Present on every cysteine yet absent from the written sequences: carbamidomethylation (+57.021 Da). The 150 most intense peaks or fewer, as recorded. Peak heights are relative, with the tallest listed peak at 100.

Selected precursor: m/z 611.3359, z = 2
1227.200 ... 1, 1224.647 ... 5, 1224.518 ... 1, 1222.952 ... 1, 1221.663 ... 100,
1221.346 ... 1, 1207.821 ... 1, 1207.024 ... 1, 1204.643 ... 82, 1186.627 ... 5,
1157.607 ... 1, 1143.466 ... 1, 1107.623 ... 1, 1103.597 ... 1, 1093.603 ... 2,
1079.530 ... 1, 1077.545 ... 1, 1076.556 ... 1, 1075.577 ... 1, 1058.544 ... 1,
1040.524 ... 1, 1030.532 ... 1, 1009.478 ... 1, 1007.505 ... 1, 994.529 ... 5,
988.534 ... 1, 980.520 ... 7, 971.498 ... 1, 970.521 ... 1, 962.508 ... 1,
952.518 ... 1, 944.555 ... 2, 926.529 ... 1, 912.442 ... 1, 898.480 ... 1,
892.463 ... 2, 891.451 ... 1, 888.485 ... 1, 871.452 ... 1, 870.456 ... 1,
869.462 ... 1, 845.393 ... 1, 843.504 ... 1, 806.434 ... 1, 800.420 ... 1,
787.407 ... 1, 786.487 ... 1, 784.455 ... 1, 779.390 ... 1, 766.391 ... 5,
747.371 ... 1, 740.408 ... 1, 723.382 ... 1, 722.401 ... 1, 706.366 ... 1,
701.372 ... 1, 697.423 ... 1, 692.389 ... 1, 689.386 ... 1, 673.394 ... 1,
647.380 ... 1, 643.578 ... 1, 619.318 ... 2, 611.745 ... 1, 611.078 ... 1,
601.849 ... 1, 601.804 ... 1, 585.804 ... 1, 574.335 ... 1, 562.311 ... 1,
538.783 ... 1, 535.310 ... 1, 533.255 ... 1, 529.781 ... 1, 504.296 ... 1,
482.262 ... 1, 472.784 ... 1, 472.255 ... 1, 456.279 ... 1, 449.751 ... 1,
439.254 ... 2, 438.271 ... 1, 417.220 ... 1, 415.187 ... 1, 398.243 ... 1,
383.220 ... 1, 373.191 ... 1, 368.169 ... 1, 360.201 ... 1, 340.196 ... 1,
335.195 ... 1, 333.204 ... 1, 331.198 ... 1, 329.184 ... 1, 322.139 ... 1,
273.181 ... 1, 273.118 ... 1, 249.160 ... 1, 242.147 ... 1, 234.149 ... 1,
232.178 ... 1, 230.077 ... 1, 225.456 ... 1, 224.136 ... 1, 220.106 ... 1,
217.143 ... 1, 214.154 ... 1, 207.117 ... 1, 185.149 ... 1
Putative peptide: QLK[+86.0368]FHFTSK (uncertain)
Measured neutral mass: 1220.657 Da
Assignments: 214.154 (a2) | 224.136 (b2-H2O) | 242.147 (b2) | 335.195 (y3) | 438.271 (b3-H2O) | 439.254 (b3-NH3) | 456.279 (b3) | 482.262 (y4) | 619.318 (y5) | 722.401 (b5-H2O) | 723.382 (b5-NH3) | 740.408 (b5) | 766.391 (y6) | 869.462 (b6-H2O) | 870.456 (b6-NH3) | 871.452 (b6-NH3 M+1) | 962.508 (y7-H2O) | 970.521 (b7-H2O) | 971.498 (b7-NH3) | 980.520 (y7) | 988.534 (b7) | 1093.603 (y8) | 1221.663 (parent)

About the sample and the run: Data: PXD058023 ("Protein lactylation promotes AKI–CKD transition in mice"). Biological source: Mus musculus. Sample conditions: material: kidney. The peptides result from digestion with trypsin. Measurements were performed with timsTOF Pro as the instrument. Fragment m/z values are singly charged equivalents where a charge could be assigned, and as recorded otherwise.